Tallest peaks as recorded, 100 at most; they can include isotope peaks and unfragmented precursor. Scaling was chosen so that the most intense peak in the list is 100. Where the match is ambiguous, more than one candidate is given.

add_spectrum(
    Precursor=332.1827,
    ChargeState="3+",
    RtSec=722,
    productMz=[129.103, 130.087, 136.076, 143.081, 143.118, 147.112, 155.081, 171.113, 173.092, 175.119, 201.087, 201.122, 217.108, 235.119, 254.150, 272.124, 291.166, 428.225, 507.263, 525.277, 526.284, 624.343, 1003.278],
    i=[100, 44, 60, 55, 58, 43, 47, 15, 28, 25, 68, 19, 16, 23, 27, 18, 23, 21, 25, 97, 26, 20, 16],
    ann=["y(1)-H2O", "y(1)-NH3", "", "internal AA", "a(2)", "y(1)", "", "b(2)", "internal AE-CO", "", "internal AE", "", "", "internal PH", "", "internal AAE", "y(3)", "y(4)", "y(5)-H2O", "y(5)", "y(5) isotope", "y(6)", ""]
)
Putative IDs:
  VAAEVPHGSK (confidence 99%)
Modifications: none
Calculated mass: 993.5243 Da
Bond coverage: 6 of 9
Stretches of unproven order: V1-A2, A3-E4, G8-S9

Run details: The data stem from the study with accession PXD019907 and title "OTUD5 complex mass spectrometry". Taxonomy: Homo sapiens. Recorded for this sample: strain: Hep3B; material: nuclear extract; genotype: stable Flag-OTUD5 overexpression; treatment: bait: Flag-OTUD5; medium: DMEM with 10% FBS; extract: anti-Flag M2 immunoprecipitation. The digestion used trypsin. Acquisition details: instrument Q Exactive HF, fragmentation HCD.